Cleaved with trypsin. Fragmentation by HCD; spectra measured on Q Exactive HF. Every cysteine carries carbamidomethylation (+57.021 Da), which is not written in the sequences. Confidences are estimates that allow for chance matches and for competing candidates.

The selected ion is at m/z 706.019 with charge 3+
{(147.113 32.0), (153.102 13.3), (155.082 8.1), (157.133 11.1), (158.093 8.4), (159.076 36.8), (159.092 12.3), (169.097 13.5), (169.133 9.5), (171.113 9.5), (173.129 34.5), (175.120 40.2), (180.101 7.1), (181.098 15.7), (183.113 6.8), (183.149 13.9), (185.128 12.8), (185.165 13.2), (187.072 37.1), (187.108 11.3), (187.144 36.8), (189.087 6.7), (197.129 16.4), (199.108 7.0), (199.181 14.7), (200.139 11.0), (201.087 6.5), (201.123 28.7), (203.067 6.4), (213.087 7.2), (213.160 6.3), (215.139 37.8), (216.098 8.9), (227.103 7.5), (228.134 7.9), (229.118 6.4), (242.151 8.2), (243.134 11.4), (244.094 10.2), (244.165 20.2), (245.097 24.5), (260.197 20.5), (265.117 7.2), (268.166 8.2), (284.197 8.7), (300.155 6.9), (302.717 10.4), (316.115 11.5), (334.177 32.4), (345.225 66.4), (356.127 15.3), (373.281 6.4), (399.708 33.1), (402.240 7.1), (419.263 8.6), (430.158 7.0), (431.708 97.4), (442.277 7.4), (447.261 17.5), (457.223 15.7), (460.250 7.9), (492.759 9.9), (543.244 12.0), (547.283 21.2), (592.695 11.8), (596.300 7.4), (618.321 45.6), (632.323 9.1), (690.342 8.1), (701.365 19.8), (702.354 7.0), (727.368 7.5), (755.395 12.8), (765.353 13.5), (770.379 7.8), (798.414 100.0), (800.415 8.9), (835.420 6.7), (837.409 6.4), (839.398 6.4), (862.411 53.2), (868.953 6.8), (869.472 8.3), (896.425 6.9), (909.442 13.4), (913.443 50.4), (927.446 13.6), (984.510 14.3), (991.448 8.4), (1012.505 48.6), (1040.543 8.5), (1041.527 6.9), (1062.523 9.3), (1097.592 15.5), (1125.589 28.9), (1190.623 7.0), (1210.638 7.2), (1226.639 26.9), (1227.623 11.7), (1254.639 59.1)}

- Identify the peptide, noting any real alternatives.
  DAENLVRDVIEPM[Oxidation]ASDGLR
Assignment confidence: secure, 99%
Lower-ranked matches: none

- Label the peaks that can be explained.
  175.120 y1; 345.225 y3; 460.250 y4; 547.283 y5; 618.321 y6; 765.353 y7; 862.411 y8; 431.708 y8^2; 991.448 y9; 187.072 b2; 316.115 b3; 430.158 b4; 543.244 b5; 798.414 b7; 399.708 b7^2; 913.443 b8; 457.223 b8^2; 1012.505 b9; 1125.589 b10; 1254.639 b11; 158.093 y1-17; 1040.543 y10-64; 835.420 y15-17^2; 896.425 b8-17; 159.076 a2; 984.510 a9; 1097.592 a10; 1226.639 a11; 171.113 internal-GL; 185.165 internal-LV-28; 199.108 internal-EP-28; 200.139 internal-NL-28; 201.087 internal-AE; 203.067 internal-SD; 213.160 internal-LV; 215.139 internal-IE-28; 216.098 internal-EN-28; 227.103 internal-EP; 228.134 internal-NL; 243.134 internal-IE; 244.094 internal-EN; 245.097 internal-PM[Oxidation]

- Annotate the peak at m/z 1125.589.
  m/z 1125.589 represents b10, namely the first 10 residues (DAENLVRDVI), charge 1+.

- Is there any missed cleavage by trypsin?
  1; cleavage was missed after R7.

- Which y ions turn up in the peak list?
  y1, y3, y4, y5, y6, y7, y8 and y9.